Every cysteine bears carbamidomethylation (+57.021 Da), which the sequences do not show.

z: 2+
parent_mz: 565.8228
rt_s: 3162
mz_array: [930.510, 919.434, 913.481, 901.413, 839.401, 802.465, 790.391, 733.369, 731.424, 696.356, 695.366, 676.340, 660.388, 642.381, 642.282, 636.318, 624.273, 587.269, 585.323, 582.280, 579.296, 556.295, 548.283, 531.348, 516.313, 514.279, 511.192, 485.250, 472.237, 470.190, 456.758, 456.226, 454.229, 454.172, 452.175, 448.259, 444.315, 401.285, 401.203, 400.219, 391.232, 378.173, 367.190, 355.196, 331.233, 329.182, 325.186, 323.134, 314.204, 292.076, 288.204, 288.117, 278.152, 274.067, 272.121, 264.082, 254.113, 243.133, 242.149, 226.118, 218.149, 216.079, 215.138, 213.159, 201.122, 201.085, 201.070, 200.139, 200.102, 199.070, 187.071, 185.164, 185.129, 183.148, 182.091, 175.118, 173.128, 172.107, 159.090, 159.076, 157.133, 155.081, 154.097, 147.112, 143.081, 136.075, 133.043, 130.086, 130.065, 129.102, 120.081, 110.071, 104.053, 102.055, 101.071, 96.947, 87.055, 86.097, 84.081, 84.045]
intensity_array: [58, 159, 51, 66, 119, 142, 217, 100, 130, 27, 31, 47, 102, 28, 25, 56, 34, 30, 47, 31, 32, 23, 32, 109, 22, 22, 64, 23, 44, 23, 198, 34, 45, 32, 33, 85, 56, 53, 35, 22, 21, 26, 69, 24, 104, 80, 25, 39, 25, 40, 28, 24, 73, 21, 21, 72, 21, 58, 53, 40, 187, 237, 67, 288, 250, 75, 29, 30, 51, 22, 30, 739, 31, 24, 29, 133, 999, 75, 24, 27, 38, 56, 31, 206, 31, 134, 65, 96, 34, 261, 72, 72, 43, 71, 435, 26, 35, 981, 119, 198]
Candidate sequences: {"SLQAAESLLAK": "almost certain"}
Mods: none; Elemental formula: C49H87N13O17; Calculated monoisotopic mass: 1129.6343 Da; Mass error: -2.9 ppm; Cleavages seen: 9 of 10; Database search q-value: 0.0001; From protein: HEPN domain-containing protein (NITMOv2_0577, A0A0K2G7T1); Protein positions: 20-30; Measured neutral mass: 1129.631 Da
Marked peaks: 173.13 a2; 86.10 imm L/I; 101.07 imm Q; 129.10 y1-H2O; 201.12 b2; 147.11 y1; 84.05 imm E-H2O; 456.76 y9-H2O²⁺; 218.15 y2; 802.47 y8; 731.42 y7; 84.08 imm K-NH3; 531.35 y5; 331.23 y3; 660.39 y6; 130.09 y1-NH3; 329.18 b3; 201.09 int(AE); 172.11 int(QA-CO); 102.06 imm E; 930.51 y9; 444.32 y4; 242.15 int(LQ); 200.10 int(QA); 454.23 b5-NH3; 157.13 int(LA-CO); 401.20 int(AESL); 582.28 b6-H2O; 185.13 int(LA); 143.08 int(AA); 200.14 y2-H2O; 642.38 y6-H2O; 314.20 y3-NH3; 288.12 int(AES); 400.22 b4; 272.12 int(AAE); 254.11 int(AAE-H2O)
Likely also present: VLEGPGMGLMK, charge 2, m/z 566.30; its peaks: 213.16 b2; 278.15 y2; 391.23 y3; 448.26 y4; 579.30 y5; 636.32 y6; 733.37 y7; 790.39 y8; 919.43 y9

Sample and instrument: Sample species: Nitrospira moscoviensis. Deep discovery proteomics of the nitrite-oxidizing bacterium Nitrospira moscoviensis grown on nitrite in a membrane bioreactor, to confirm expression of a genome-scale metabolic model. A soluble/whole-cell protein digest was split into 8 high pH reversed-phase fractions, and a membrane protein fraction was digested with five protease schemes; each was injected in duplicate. Sample details: run type: fraction series; strain: M-1; genome: NZ_CP011801.1; material: cells; medium: NOB mineral salts medium with nitrite; setting: membrane bioreactor, steady state; extract: soluble protein fraction, high pH reversed-phase fractionated; fraction: high pH fraction 4. Protein digestion was performed with trypsin. Instrument of acquisition: Q Exactive.